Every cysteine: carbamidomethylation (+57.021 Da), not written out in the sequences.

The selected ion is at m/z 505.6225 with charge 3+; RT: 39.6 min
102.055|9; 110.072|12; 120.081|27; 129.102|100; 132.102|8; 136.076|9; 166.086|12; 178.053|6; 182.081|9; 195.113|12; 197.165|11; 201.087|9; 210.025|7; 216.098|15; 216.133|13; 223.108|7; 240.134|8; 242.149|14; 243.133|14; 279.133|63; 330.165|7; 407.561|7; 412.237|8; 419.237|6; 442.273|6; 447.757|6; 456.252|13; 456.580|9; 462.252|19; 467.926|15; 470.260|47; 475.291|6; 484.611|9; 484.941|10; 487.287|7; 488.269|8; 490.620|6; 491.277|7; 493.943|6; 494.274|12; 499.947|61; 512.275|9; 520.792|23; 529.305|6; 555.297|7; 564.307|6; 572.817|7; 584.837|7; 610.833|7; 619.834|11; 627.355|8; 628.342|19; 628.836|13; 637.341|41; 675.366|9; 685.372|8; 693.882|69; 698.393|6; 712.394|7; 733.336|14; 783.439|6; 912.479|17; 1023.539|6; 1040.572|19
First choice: KLERLAEAEKSQL, very high
Modifications: none
Molecular formula: C65H115N19O22
Calculated mass: 1513.8464 Da
Precursor mass error: -0.5 ppm
Explained intensity: 36%
From protein: Flotillin-1 (FLOT1, O75955)
Position in protein: 293-305
Protein's organism: Homo sapiens
Observed mass: 1513.846 Da
Annotation: {"y12^2+": 693.882, "precursor-NH3^3+": 499.947, "y11^2+": 637.341, "b9^2+": 520.792, "b9": 1040.572, "y2-NH3": 243.133, "y2-H2O": 242.149, "b11-NH3^2+": 619.834, "b9-NH3^2+": 512.275, "immonium E": 102.055, "y6": 675.366, "b7-NH3^2+": 412.237, "y12-NH3^2+": 685.372, "y1": 132.102, "y10^2+": 572.817, "y3-NH3": 330.165, "b10^2+": 584.837, "b8-NH3^2+": 447.757, "y4": 475.291, "y10-NH3^2+": 564.307, "b9-NH3": 1023.539}

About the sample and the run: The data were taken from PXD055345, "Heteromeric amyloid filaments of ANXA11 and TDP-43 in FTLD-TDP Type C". Taxonomy: Homo sapiens. Digestion was done with chymotrypsin. Which instrument and fragmentation? Q Exactive Plus and HCD.